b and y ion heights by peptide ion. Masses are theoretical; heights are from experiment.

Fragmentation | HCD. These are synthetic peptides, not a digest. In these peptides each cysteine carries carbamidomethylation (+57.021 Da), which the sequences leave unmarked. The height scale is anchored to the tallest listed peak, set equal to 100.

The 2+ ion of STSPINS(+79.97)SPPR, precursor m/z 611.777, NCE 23
(175.119 4) = y1
(189.087 8) = b2
(272.172 4) = y2
(369.224 21) = y3
(456.257 6) = y4
(474.221 100) = y8^2+
(486.256 4) = b5
(517.737 69) = y9^2+
(568.261 4) = y10^2+
(623.255 9) = y5
(737.298 15) = y6
(850.382 4) = y7
(947.435 32) = y8
(1034.467 13) = y9

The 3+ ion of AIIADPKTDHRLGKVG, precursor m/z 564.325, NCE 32
(185.128 21) = b2
(298.213 7) = b3
(315.208 2) = y6^2+
(369.250 1) = b4
(383.738 6) = y7^2+
(491.775 2) = y9^2+
(531.783 2) = b10^2+
(555.823 4) = y10^2+
(604.349 100) = y11^2+
(629.409 5) = y6
(661.862 11) = y12^2+
(697.381 32) = y13^2+
(753.923 41) = y14^2+
(758.933 1) = b14^2+
(766.468 6) = y7
(810.472 2) = b8
(881.495 2) = y8
(925.499 2) = b9
(982.543 5) = y9

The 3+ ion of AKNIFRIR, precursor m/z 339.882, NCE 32
(175.119 100) = y1
(200.139 12) = b2
(288.203 22) = y2
(352.732 6) = y5^2+
(409.753 31) = y6^2+
(427.266 19) = b4
(473.801 9) = y7^2+
(574.335 16) = b5

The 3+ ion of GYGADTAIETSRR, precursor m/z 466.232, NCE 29
(175.119 2) = y1
(221.092 7) = b2
(278.114 3) = b3
(416.735 1) = y7^2+
(467.259 11) = y8^2+
(524.773 9) = y9^2+
(560.291 8) = y10^2+
(588.802 100) = y11^2+

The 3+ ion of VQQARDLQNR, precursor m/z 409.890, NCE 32
(175.119 26) = y1
(228.134 8) = b2
(289.162 8) = y2
(401.220 5) = y6^2+
(417.220 8) = y3
(436.738 17) = y7^2+
(500.768 76) = y8^2+
(530.305 24) = y4
(564.797 100) = y9^2+
(645.331 12) = y5

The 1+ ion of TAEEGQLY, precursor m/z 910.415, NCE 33
(173.092 99) = b2
(182.081 37) = y1
(295.165 46) = y2
(302.135 100) = b3
(431.177 63) = b4
(488.199 37) = b5
(616.257 54) = b6
(729.341 36) = b7

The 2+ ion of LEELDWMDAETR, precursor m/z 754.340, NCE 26
(175.119 52) = y1
(243.134 81) = b2
(276.167 20) = y2
(372.177 58) = b3
(476.246 21) = y4
(485.261 16) = b4
(591.273 29) = y5
(600.288 27) = b5
(722.314 45) = y6
(908.393 54) = y7
(1023.420 100) = y8
(1136.504 31) = y9
(1265.547 42) = y10

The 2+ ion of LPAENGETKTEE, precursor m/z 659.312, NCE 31
(211.144 15) = b2
(277.103 7) = y2
(282.181 10) = b3
(411.224 6) = b4
(506.246 9) = y4
(585.786 12) = b11^2+
(602.770 100) = y11^2+
(607.293 9) = y5
(793.357 12) = y7
(907.400 15) = y8
(940.473 7) = b9
(1036.443 16) = y9
(1107.480 17) = y10
(1204.533 10) = y11

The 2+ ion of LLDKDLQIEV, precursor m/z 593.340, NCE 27
(118.086 10) = y1
(227.175 20) = b2
(247.129 17) = y2
(342.202 7) = b3
(360.213 9) = y3
(413.737 25) = b7^2+
(470.279 15) = b8^2+
(534.800 15) = b9^2+
(585.324 5) = b5
(698.408 8) = b6
(826.467 100) = b7
(939.551 74) = b8
(959.504 29) = y8
(1068.594 20) = b9
(1072.589 6) = y9

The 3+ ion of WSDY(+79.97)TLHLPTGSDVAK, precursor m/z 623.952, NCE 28
(147.113 10) = y1
(218.150 7) = y2
(274.119 5) = b2
(317.218 8) = y3
(387.703 21) = y8^2+
(444.245 4) = y9^2+
(492.187 23) = b7^2+
(512.775 5) = y10^2+
(548.729 7) = b8^2+
(569.317 2) = y11^2+
(576.299 7) = y6
(619.841 4) = y12^2+
(677.346 8) = y7
(741.355 12) = y13^2+
(774.399 100) = y8
(777.319 4) = b13^2+
(798.869 39) = y14^2+
(842.385 75) = y15^2+
(846.307 3) = b6
(862.372 9) = b15^2+
(887.483 17) = y9
(983.366 6) = b7
(1024.542 6) = y10
(1096.450 4) = b8

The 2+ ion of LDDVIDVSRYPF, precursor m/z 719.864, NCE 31
(229.118 28) = b2
(263.139 47) = y2
(344.145 100) = b3
(426.202 10) = y3
(443.214 44) = b4
(507.267 5) = b9^2+
(556.298 7) = b5
(582.303 11) = y4
(669.336 51) = y5
(671.325 5) = b6
(768.404 37) = y6
(883.431 100) = y7
(996.515 100) = y8
(1013.526 14) = b9
(1095.583 9) = y9
(1176.589 19) = b10
(1210.610 15) = y10
(1325.637 14) = y11